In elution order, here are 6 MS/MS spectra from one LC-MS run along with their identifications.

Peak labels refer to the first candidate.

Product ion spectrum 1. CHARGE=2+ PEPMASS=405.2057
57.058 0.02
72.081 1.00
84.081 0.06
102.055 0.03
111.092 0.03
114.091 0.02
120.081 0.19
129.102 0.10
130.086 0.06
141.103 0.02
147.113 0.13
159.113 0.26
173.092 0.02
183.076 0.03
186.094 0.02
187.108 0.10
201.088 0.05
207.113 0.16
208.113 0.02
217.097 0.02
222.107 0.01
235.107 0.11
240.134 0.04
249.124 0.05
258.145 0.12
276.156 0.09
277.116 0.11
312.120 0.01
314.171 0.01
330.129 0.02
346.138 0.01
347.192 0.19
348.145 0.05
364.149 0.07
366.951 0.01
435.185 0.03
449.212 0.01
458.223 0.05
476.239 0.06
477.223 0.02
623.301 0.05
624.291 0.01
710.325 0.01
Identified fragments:
72.081 V immonium
159.113 a2
120.081 F immonium
347.192 y3
207.113 internal SF-CO
147.113 y1
258.145 y2-H2O
235.107 internal SF
187.108 b2
129.102 y1-H2O
276.156 y2
364.149 internal SFE
130.086 y1-NH3
476.239 y4
84.081 K-NH3 immonium
623.301 y5
201.088 internal EA
458.223 y4-H2O
435.185 internal SFEA
102.055 E immonium
183.076 internal EA-H2O
173.092 internal EA-CO
330.129 internal EAE
217.097 internal SF-H2O
346.138 internal SFE-H2O
312.120 internal EAE-H2O
Candidate: VSFEAEK 99%
Calculated monoisotopic mass: 808.3967 Da
Mass error: +0.2 ppm
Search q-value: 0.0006
Precursor neutral mass: 808.397 Da

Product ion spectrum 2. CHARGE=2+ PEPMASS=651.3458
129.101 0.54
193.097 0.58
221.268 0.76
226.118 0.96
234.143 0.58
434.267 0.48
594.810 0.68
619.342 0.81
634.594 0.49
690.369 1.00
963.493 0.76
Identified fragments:
690.369 y7
226.118 internal PQ
619.342 y6
963.493 y9
594.810 y11²⁺
234.143 y2
129.101 y1-H2O
434.267 y4
Candidate: IPQSWAGQSLSK 99%
Calculated monoisotopic mass: 1300.6776 Da
Mass error: -0.4 ppm
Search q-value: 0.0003
Precursor neutral mass: 1300.677 Da

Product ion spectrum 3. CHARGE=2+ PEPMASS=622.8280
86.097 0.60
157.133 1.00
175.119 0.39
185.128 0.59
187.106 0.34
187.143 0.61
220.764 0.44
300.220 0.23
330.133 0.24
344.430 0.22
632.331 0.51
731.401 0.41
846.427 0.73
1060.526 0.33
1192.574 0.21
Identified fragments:
157.133 a2
846.427 y7
86.097 L/I immonium
185.128 b2
632.331 y5
731.401 y6
175.119 y1
1060.526 y9
Candidate: ALDVDVTELNR 99%
Calculated monoisotopic mass: 1243.6408 Da
Mass error: +0.5 ppm
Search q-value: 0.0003
Precursor neutral mass: 1243.641 Da

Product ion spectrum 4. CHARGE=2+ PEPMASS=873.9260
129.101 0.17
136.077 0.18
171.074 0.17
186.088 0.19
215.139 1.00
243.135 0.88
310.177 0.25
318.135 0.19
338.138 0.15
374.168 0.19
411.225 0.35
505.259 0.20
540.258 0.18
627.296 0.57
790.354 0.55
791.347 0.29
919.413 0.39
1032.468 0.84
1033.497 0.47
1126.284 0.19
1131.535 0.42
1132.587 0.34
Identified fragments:
215.139 a2
243.135 b2
1032.468 y8
627.296 y5
790.354 y6
1131.535 y9
919.413 y7
411.225 y3
310.177 y2
186.088 internal GQ
374.168 internal STGQ
540.258 y4
136.077 Y immonium
129.101 y1-H2O
Candidate: LESTGQVLEYSETYK 99%
Calculated monoisotopic mass: 1745.8360 Da
Mass error: +0.9 ppm
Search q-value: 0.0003
Precursor neutral mass: 1745.837 Da

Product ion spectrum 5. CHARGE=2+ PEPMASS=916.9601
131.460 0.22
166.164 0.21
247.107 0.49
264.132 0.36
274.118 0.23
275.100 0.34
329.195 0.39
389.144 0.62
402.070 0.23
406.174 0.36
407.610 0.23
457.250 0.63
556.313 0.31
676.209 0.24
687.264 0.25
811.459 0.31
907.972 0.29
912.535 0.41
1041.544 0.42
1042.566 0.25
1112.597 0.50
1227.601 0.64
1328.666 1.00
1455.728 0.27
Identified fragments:
1328.666 y14
457.250 y5
389.144 b3-NH3
1112.597 y12
912.535 y10
329.195 y3
406.174 b3
264.132 a2
275.100 b2-NH3
556.313 y6
907.972 precursor-H2O²⁺
274.118 b2-H2O
Candidate: QYNVTDAETAAIVGAPGR 90%
Calculated monoisotopic mass: 1831.9064 Da
Mass error: -0.4 ppm
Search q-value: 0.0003
Precursor neutral mass: 1831.906 Da

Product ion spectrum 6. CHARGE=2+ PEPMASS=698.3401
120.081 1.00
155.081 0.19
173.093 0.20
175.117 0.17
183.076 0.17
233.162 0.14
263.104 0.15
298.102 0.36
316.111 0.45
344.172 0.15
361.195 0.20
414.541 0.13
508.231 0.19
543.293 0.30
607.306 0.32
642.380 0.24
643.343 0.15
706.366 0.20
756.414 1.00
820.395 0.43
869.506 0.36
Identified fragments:
120.081 F immonium
756.414 y6-CH4SO
316.111 b3
298.102 b3-H2O
173.093 a2
361.195 y2
706.366 y5
508.231 y3
183.076 b2-H2O
175.117 y1
344.172 y2-NH3
Candidate: EADFINVVM[Oxidation]WR 99%
Calculated monoisotopic mass: 1394.6653 Da
Mass error: +0.3 ppm
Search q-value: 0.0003
Precursor neutral mass: 1394.666 Da

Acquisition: Species in the dataset: Streptococcus pneumoniae TIGR4 and Streptococcus pneumoniae D39. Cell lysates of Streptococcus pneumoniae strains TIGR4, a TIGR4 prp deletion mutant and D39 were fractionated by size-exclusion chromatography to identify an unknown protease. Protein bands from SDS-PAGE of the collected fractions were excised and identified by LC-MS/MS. Sample details: strain: D39; genotype: wild type; material: cell lysate; extract: size-exclusion fractions 4-5, >10 kDa, SDS-PAGE band. Protease used: trypsin. Setup: Q Exactive HF, HCD.